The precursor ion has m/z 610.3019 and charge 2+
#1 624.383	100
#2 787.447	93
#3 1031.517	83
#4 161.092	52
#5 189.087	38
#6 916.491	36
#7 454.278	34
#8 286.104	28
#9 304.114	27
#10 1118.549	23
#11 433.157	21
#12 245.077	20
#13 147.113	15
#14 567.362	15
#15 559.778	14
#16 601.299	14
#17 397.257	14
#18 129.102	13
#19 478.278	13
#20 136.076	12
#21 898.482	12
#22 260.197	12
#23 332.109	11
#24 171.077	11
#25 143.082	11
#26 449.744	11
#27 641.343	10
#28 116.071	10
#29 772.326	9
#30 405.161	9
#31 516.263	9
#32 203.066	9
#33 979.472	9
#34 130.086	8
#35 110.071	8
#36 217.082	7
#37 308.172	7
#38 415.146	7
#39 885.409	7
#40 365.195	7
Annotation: 147.113 [y1], 260.197 [y2], 397.257 [y3], 454.278 [y4], 567.362 [y5], 624.383 [y6], 787.447 [y7], 916.491 [y8], 1031.517 [y9], 516.263 [y9²⁺], 1118.549 [y10], 559.778 [y10²⁺], 189.087 [b2], 304.114 [b3], 433.157 [b4], 129.102 [y1-H2O], 130.086 [y1-NH3], 898.482 [y8-H2O], 449.744 [y8-H2O²⁺], 171.077 [b2-H2O], 286.104 [b3-H2O], 415.146 [b4-H2O], 161.092 [a2], 405.161 [a4], 601.299 [precursor-H2O²⁺], 203.066 [internal-SD], 217.082 [internal-DE-CO], 245.077 [internal-DE], 308.172 [internal-LGH], 332.109 [internal-SDE], 365.195 [internal-GLGH], 110.071 [H immonium], 136.076 [Y immonium]
Call: TSDEYGLGHLK
Reliability: secure
PTMs: none | Share of listed intensity explained: 92% | Bonds covered: 10 of 10

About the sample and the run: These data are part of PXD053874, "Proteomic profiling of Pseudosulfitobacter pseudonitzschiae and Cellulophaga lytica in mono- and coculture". The study covers Cellulophaga lytica and Pseudosulfitobacter pseudonitzschiae. Sample details: material: cells from agar colonies; medium: RMAR agar (1.2% agar). The digest was prepared with trypsin. MS/MS on Orbitrap Exploris 480, fragmentation by HCD.